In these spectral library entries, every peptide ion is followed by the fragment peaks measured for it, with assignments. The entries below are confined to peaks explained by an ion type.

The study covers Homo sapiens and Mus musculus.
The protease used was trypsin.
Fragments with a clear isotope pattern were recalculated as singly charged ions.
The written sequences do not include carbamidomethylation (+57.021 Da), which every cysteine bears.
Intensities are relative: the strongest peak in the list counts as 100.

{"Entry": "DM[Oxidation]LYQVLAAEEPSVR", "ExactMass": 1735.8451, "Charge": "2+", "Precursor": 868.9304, "data": {"101.071": [4, "Imm-Q"], "136.075": [22, "Imm-Y"], "175.118": [20, "y_1"], "261.125": [11, "int. M[Oxidation]L"], "263.068": [67, "b_2"], "292.128": [5, "int. YQ"], "376.152": [59, "b_3"], "458.270": [34, "y_4"], "511.220": [13, "a_4"], "539.215": [22, "b_4"], "587.315": [19, "y_5"], "667.269": [16, "b_5"], "716.356": [24, "y_6"], "766.340": [28, "b_6"], "787.392": [57, "y_7"], "858.427": [93, "y_8"], "879.417": [8, "b_7"], "971.512": [100, "y_9"], "1070.583": [34, "y_10"], "1198.638": [59, "y_11"], "1361.689": [38, "y_12"], "1474.771": [4, "y_13"]}}
Reliability: almost certain